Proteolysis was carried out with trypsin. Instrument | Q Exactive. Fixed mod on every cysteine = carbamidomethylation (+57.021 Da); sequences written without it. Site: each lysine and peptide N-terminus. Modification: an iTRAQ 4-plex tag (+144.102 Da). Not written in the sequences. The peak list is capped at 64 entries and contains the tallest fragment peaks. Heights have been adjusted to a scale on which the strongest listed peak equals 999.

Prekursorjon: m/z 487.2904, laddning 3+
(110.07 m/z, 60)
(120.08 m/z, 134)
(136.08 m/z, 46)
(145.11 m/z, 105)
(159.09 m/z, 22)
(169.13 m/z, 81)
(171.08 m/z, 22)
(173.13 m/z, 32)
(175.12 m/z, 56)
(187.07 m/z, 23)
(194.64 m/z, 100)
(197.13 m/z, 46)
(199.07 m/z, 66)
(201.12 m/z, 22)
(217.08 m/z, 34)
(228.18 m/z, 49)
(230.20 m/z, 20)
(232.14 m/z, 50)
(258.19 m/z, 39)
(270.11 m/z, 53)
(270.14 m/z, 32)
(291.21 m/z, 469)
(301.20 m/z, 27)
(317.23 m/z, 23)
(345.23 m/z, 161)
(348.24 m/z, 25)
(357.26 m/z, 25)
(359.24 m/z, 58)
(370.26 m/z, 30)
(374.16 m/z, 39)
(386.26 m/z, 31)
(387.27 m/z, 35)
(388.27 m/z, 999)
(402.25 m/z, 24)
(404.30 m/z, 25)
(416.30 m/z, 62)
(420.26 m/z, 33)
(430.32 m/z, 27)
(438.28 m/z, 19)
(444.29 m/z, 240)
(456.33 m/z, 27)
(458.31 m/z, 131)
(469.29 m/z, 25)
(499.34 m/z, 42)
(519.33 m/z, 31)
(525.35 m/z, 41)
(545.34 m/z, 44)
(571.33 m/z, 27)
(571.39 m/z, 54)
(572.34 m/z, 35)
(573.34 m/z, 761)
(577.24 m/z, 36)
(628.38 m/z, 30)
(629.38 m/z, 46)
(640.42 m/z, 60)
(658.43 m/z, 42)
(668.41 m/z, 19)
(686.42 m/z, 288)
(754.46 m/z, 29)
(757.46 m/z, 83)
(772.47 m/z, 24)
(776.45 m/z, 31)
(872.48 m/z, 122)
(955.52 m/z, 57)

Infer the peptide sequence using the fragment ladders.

The precursor is at m/z 487.2904, its charge is 3+, and its neutral mass is 1458.849 Da.

Starting from a proton (1.007), the b series reads from the N-terminus:
b1 232.14: +231.13 = S with the terminal +144.10
b2 345.23: +113.09 = L/I
b3 444.29: +99.06 = V
b4 573.34: +129.05 = E
b5 686.42: +113.08 = L/I
b6 757.46: +71.04 = A
b7 872.48: +115.02 = D
Step from the last b ion to MH+ less water: 569.37 = an open gap

That gives SLVELAD<gap 569.37>; these steps do not settle the rest. Mass does not tell L from I, so L stands for either.

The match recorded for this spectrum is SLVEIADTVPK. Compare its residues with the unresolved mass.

The gap of 569.37 is TVPK[+144.1021], calculated 569.366.
Calculated mass 1458.854 Da; observed 1458.849 Da.

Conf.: 99%
Peak labels: 145.11 (tag ion), 169.13 (internal VP-CO), 173.13 (internal TV-CO), 187.07 (internal AD), 194.64 (y_2^2+), 197.13 (internal VP), 199.07 (internal DT-H2O), 201.12 (internal TV), 217.08 (internal DT), 232.14 (b_1), 291.21 (y_1), 317.23 (a_2), 345.23 (b_2), 370.26 (y_2-H2O), 388.27 (y_2), 416.30 (a_3), 444.29 (b_3), 545.34 (a_4), 573.34 (b_4), 658.43 (a_5), 668.41 (b_5-H2O), 686.42 (b_5), 757.46 (b_6), 872.48 (b_7), 955.52 (b_8-H2O)